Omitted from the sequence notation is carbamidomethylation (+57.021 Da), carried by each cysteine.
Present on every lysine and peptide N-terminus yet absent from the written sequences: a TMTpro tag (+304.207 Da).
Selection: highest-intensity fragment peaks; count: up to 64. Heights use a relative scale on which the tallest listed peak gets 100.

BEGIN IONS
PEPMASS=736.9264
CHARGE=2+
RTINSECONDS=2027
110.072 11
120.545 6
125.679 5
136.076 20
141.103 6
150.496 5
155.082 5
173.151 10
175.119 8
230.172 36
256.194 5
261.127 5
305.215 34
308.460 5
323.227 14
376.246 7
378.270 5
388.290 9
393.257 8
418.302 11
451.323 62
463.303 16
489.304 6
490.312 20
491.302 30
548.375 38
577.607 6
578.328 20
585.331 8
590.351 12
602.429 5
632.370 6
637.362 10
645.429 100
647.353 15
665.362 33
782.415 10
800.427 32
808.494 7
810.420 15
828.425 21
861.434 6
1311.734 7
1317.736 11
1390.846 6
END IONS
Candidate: WSSYPPK
Estimated probability: 99%
Not ruled out: -
Chemical formula: C58[13C]14H107N11[15N]4O17
Calculated mass: 1471.8320 Da
Precursor mass error: +4.2 ppm
Bonds covered: 6 of 6
Peak labels: 645.429 y3, 451.323 y1, 548.375 y2, 305.215 cleaved tag, 665.362 b3, 800.427 a4, 491.302 b1, 828.425 b4, 136.076 immonium Y, 578.328 b2, 463.303 a1, 647.353 b3-18, 810.420 b4-18, 637.362 a3, 808.494 y4, 261.127 int(YP)

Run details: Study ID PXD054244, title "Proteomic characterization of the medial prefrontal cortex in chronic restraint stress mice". Organism of origin: Mus musculus. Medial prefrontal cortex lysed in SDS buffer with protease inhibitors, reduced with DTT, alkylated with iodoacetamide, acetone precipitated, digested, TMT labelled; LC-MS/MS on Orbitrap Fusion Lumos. Experimental condition: material: medial prefrontal cortex. Cleaved with trypsin. Analysis was carried out on Orbitrap Fusion Lumos.